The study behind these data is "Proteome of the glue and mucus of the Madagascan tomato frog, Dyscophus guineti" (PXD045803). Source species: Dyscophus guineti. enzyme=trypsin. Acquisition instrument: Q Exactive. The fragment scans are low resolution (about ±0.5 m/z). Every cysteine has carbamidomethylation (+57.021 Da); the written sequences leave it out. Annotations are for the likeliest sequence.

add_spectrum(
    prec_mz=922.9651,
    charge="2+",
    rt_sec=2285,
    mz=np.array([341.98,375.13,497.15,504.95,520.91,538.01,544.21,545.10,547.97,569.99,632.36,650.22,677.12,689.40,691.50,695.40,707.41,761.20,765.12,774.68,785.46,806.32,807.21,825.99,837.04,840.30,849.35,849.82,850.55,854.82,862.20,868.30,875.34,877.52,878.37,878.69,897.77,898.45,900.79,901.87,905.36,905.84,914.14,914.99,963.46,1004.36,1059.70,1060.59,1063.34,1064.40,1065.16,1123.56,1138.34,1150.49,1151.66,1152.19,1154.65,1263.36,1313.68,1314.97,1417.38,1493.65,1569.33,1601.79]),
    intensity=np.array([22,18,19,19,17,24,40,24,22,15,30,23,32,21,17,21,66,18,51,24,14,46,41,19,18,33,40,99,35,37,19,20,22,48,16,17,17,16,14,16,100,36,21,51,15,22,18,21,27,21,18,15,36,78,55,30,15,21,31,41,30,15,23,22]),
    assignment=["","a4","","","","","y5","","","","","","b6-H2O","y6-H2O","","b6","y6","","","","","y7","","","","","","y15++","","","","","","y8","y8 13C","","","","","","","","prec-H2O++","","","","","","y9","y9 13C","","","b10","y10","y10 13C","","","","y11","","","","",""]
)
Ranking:
- FPGTEYSWAVYNLGLK (confidence 99%)
PTMs: none; Chemical formula: C89H125N19O24; Precursor error: +0.6 ppm; Share of listed intensity explained: 36%; Backbone bonds with an ion: 8 of 15; Precursor neutral mass: 1843.916 Da; Order not shown by the fragments: P2-E5, N12-K16